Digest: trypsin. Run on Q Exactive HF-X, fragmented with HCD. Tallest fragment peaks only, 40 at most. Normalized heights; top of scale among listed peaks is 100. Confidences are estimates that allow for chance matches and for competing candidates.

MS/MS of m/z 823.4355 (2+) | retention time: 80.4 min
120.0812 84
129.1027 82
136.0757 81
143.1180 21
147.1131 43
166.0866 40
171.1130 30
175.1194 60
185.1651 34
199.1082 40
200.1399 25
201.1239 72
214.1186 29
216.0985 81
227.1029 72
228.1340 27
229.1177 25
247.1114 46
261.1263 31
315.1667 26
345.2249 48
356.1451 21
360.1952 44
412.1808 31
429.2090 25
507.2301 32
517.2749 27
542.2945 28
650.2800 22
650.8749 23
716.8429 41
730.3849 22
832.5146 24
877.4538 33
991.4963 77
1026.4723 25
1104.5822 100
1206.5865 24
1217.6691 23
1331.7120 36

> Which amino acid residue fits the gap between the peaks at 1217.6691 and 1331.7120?
The distance between the peaks is 114.0429, which fits the residue mass of asparagine (N), 114.0429.

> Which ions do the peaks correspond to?
F immonium 120.08
AV-28 internal 143.12
AV internal 171.11
y1 175.12
NI-28 internal 200.14
VN internal 214.12
b3 216.10
NI internal 228.13
b4 315.17
y3 345.22
b5-17 412.18
b5 429.21
y5 517.27
b6 542.29
y7 730.38
y8 877.45
y9 991.50
y10 1104.58
y11 1217.67
y12 1331.71

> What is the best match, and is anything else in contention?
{"SGAVNILNFNVGDGLR": 0.99}

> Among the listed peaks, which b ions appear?
b3, b4, b5 and b6.